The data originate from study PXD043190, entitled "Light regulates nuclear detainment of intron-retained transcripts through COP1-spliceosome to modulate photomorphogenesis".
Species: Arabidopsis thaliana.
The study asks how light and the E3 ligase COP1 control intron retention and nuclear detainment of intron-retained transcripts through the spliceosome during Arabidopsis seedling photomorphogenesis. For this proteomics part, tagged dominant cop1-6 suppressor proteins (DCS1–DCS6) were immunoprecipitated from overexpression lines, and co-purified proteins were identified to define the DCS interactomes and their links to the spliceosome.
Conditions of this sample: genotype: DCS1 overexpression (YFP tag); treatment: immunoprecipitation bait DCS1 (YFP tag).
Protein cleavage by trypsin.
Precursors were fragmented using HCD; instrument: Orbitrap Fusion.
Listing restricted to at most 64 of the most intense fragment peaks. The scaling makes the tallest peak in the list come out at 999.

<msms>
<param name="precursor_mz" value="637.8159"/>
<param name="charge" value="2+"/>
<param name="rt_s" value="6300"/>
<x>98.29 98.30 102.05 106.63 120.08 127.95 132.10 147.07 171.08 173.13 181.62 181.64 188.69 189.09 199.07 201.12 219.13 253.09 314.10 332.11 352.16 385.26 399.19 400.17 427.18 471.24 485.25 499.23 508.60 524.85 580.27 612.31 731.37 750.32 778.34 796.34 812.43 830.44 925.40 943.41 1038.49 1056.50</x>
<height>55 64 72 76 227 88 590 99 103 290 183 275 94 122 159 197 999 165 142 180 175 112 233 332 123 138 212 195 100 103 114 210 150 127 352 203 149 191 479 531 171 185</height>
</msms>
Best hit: ESDLVDHFISL (99%)
Modified residues: none; Chemical formula: C57H87N13O20; Calculated mass: 1273.6190 Da; Mass error: -1.4 ppm; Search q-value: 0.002; Cleavage: one end was not made by the enzyme; Order taken from the database: E1-D3, D6-H7
Fragment ions:
219.13 → y2
132.10 → y1
943.41 → b8
925.40 → b8-H2O
778.34 → b7-H2O
120.08 → F immonium
485.25 → int. HFIS
796.34 → b7
201.12 → y2-H2O
499.23 → int. VDHF
830.44 → y7
1056.50 → b9
332.11 → b3
352.16 → int. VDH
1038.49 → b9-H2O
253.09 → int. DH
199.07 → b2-H2O
731.37 → y6
812.43 → y7-H2O
314.10 → b3-H2O
427.18 → b4-H2O
189.09 → a2
102.05 → a1